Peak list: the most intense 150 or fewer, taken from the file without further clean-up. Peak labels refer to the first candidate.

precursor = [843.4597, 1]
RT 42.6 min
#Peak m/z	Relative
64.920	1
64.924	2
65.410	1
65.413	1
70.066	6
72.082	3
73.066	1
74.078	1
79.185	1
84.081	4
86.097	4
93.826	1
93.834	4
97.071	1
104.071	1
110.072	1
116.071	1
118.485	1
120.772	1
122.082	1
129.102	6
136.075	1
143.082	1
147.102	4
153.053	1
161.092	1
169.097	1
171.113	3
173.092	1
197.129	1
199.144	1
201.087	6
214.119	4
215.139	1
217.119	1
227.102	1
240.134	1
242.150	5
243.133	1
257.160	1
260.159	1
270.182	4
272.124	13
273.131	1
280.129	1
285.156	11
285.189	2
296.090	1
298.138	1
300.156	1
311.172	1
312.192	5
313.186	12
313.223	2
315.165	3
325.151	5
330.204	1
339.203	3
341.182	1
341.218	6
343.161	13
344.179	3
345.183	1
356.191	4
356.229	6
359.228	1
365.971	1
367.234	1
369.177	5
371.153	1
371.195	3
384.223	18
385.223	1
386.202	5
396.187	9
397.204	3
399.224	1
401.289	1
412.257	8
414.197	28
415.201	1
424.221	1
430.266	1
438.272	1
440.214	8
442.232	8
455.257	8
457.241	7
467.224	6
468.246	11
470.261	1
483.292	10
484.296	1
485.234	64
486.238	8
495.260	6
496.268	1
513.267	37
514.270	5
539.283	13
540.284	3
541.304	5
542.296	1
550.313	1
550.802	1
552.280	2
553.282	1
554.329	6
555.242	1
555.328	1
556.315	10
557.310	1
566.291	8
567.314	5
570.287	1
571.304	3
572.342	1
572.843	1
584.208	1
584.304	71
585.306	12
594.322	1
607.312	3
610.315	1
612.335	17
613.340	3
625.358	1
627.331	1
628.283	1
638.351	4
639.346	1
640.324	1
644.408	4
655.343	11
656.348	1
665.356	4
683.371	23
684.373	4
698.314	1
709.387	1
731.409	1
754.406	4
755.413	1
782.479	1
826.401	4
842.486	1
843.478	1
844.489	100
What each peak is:
  161.092 y2
  260.159 y3
  359.228 y4
  430.266 y5
  572.342 y7
  201.087 b2
  272.124 b3
  343.161 b4
  414.197 b5
  485.234 b6
  584.304 b7
  683.371 b8
  754.406 b9
  143.082 y2-H2O
  242.150 y3-H2O
  341.218 y4-H2O
  396.187 b5-H2O
  467.224 b6-H2O
  566.291 b7-H2O
  665.356 b8-H2O
  173.092 a2
  315.165 a4
  386.202 a5
  457.241 a6
  171.113 internal AV
  199.144 internal VV
  214.119 internal AAA
  270.182 internal AVV
  285.156 internal AAAA
  313.186 internal AAAV
  72.082 V immonium
  415.201 b5 isotope
  486.238 b6 isotope
  585.306 b7 isotope
  684.373 b8 isotope
  755.413 b9 isotope
Best match: AEAAAAVVAA
Posterior probability: 90%
Could also be: EAAAAVVAAA [10%]
More than one peptide fits the precursor and some of the fragments.
Modified residues: none
Elemental formula: C36H62N10O13
Theoretical neutral mass: 842.4498 Da
Error: +3.1 ppm
Intensity explained: 43%
Cleavages seen: 8 of 9
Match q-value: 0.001
Organism: Homo sapiens
Measured neutral mass: 842.452 Da

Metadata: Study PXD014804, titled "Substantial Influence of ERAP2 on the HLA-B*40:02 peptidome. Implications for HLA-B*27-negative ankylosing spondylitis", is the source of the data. The sample comes from Homo sapiens. Sample conditions: strain: HMy2.C1R transfected with HLA-B*40:02; material: B lymphoblastoid cells; extract: HLA class I-bound peptides (W6/32 immunoaffinity, acid elution). The samples were not digested with a protease. For these measurements the instrument was Q Exactive and fragmentation was done by HCD.